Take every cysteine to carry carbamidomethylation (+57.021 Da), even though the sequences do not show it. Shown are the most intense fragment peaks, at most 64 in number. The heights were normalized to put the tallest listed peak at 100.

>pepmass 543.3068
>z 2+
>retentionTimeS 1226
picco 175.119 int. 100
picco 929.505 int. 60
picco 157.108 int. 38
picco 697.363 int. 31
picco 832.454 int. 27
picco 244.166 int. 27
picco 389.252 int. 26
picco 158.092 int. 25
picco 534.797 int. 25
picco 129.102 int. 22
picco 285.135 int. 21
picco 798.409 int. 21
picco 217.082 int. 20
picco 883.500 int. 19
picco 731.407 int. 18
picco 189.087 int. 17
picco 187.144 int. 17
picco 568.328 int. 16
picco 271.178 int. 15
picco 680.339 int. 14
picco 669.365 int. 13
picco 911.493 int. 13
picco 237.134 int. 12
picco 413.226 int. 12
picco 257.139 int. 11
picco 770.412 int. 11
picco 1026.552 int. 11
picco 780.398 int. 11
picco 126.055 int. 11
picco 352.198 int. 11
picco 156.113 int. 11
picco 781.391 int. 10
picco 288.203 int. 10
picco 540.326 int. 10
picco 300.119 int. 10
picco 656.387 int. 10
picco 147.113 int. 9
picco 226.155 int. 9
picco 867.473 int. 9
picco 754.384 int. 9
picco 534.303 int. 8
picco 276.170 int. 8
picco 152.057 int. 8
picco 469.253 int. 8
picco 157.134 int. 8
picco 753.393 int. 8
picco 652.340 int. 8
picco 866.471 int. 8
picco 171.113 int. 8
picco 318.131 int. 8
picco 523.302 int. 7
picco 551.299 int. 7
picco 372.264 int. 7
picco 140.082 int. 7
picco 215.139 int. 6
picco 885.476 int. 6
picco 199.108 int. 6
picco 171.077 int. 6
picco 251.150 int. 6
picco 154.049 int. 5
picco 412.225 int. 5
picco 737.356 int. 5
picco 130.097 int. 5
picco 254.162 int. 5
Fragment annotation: y1-H2O at 157.108; y1-NH3 at 158.092; internal PT-CO at 171.113; y1 at 175.119; internal TL-CO at 187.144; internal PT at 199.108; internal TL at 215.139; b2-NH3 at 237.134; b2 at 254.162; y2-NH3 at 271.178; y2 at 288.203; y3 at 389.252; b4 at 412.225; b5 at 469.253; parent-H2O^2+ at 534.303; parent-NH3^2+ at 534.797; a6 at 540.326; b6-NH3 at 551.299; b6 at 568.328; a7 at 669.365; b7-NH3 at 680.339; b7 at 697.363; y7 at 731.407; a8 at 770.412; b8-H2O at 780.398; b8-NH3 at 781.391; b8 at 798.409; y8 at 832.454; a9 at 883.500; b9 at 911.493; y9 at 929.505
Peptide matches:
* RPTGGVETLR (0.99)
Precursor mass error: +0.1 ppm
Matched intensity: 64%
From protein: Phosphoenolpyruvate carboxylase (ppc, B4F183)
Protein positions: 703-712

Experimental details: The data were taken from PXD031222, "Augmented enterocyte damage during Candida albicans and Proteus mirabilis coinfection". Organisms in this study: Candida albicans and Proteus mirabilis HI4320. Conditions of this sample: strain: HI4320; medium: KBM cell culture medium; treatment: none (unconditioned medium); time: 5 h. Digestion protease: trypsin. For these measurements the instrument was Q Exactive HF.